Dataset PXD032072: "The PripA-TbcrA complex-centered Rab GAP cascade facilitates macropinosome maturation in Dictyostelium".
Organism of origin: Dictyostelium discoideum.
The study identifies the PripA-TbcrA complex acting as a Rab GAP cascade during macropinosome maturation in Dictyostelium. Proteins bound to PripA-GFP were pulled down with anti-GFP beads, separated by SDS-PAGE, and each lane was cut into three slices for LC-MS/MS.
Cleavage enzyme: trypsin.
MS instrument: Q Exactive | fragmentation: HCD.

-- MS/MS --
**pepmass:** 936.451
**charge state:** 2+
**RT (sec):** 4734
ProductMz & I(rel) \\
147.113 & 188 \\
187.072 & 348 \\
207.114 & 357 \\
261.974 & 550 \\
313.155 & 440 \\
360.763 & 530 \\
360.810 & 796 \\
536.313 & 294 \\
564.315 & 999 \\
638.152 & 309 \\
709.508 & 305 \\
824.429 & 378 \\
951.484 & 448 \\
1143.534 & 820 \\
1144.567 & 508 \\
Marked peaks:
  313.155 y2
  564.315 b5
  824.429 b7
  1143.534 b10
Peptide: EALLHPYFGDLDTSFF, 0.90
Molecular formula: C90H122N18O26
Share of listed intensity explained: 36%
Organism: Dictyostelium discoideum
Observed mass: 1870.887 Da
Order not shown by the fragments: E1-H5, P6-Y7, F8-D10, L11-S14